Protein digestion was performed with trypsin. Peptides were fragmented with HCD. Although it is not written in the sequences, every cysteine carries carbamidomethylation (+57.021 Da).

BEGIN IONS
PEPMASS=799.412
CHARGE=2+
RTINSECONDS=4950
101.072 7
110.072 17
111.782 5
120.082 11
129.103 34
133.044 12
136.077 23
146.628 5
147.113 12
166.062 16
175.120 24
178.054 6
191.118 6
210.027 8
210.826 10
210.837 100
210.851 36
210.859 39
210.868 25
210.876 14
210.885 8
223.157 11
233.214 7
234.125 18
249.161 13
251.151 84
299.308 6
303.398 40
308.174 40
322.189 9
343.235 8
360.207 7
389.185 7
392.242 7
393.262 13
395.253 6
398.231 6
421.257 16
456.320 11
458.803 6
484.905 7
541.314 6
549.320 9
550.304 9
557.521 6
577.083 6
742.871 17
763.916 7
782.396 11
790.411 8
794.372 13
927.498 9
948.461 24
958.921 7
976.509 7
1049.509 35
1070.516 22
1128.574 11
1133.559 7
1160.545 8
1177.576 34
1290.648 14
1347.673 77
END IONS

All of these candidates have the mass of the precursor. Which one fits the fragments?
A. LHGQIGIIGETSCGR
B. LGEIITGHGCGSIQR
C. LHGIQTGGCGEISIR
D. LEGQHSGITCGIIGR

Option C. In terms of matched b and y ions, the counts are 9 for A, 3 for B, 11 for C and 2 for D.

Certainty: 0.99
Fragment matches: 175.12 y1; 948.46 y9; 1049.51 y10; 1177.58 y11; 1290.65 y12; 1347.67 y13; 742.87 y14^2+; 251.15 b2; 308.17 b3; 421.26 b4; 549.32 b5; 1160.55 y11-NH3; 223.16 a2; 393.26 a4; 790.41 prec-H2O^2+; 101.07 Q immonium; 110.07 H immonium; 133.04 C(cam) immonium